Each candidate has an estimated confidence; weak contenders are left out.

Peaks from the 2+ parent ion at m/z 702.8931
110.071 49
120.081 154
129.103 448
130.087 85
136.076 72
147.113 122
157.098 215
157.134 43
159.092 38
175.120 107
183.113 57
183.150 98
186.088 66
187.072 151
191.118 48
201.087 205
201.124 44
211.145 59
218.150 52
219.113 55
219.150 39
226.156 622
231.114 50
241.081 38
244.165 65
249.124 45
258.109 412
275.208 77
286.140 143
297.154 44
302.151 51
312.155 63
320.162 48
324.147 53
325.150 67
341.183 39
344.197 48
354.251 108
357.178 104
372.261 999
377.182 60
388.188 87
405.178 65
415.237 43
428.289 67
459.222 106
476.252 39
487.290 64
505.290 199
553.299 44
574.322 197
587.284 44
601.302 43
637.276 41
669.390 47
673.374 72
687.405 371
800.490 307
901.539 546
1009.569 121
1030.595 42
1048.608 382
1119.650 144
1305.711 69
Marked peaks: 147.113 (y(1) +K), 275.208 (y(2) +K), 372.261 (y(3) +P), 487.290 (y(4) +D), 574.322 (y(5) +S), 687.405 (y(6) +L), 800.490 (y(7) +I), 901.539 (y(8) +T), 1048.608 (y(9) +F), 1119.650 (y(10) +A), 1305.711 (y(12) +GE), 157.098 (b(2) +VG), 286.140 (b(3) +E), 357.178 (b(4) +A), 130.087 (y(1)-NH3), 354.251 (y(3)-H2O), 669.390 (y(6)-H2O), 1030.595 (y(9)-H2O), 587.284 (b(6)-H2O), 129.103 (a(2)), 183.113 (internal-LS-H2O), 187.072 (internal-GE), 191.118 (internal-AF-CO), 201.087 (internal-EA), 201.124 (internal-LS), 219.113 (internal-AF), 226.156 (internal-PK), 231.114 (internal-FT-H2O), 249.124 (internal-FT), 258.109 (internal-GEA), 302.151 (internal-AFT-H2O), 320.162 (internal-AFT), 341.183 (internal-DPK), 405.178 (internal-GEAF), 120.081 (immonium F)
Top candidate: VGEAFTILSDPKK
Conf.: 99%
Also possible: nothing close
Formula: C64H105N15O20; Monoisotopic mass: 1403.7660 Da; Mass error: +4.0 ppm; Backbone bonds with an ion: 12 of 12; Source protein: DnaJ homolog subfamily C member 7 (DNAJC7, Q99615); Residues: 431-443

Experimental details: Sample origin: Homo sapiens. Fragmentation: HCD.